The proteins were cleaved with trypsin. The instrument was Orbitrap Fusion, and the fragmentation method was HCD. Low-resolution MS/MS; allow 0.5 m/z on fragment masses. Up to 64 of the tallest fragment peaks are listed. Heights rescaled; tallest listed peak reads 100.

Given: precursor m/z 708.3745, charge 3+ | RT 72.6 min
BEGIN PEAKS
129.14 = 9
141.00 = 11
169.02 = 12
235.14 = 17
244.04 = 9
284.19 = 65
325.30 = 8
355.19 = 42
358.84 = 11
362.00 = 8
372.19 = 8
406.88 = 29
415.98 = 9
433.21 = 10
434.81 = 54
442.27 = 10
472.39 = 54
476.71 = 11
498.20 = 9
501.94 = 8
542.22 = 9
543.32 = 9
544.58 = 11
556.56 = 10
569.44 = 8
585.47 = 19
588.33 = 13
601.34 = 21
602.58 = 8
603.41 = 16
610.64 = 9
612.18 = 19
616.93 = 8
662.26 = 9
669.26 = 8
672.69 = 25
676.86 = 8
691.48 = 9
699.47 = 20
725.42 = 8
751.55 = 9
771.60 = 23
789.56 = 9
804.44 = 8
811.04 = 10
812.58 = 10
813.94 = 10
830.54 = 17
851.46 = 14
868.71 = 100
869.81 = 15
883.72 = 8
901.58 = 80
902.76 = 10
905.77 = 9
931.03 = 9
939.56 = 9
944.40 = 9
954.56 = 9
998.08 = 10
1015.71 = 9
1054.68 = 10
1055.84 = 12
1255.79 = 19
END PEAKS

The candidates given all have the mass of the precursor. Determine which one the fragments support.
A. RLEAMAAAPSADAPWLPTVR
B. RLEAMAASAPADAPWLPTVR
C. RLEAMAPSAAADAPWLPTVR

Answer: B (RLEAMAASAPADAPWLPTVR). Matched b and y ions: 15 for A, 18 for B and 13 for C.

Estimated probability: 99%
Matched peaks: {"y(7)": 868.71, "b(9)": 901.58, "y(7)++": 434.81, "y(4)": 472.39, "y(6)": 771.60, "b(5)": 601.34, "y(11)++": 612.18, "y(5)": 585.47, "b(13)": 1255.79, "b(8)": 830.54, "y(7) 13C": 869.81, "y(9)": 1054.68, "b(8)-H2O": 812.58, "b(9) 13C": 902.76, "y(8)": 939.56, "b(8)++": 415.98, "a(1)": 129.14, "b(7)-H2O": 725.42, "b(9)-H2O": 883.72, "b(14)++": 676.86}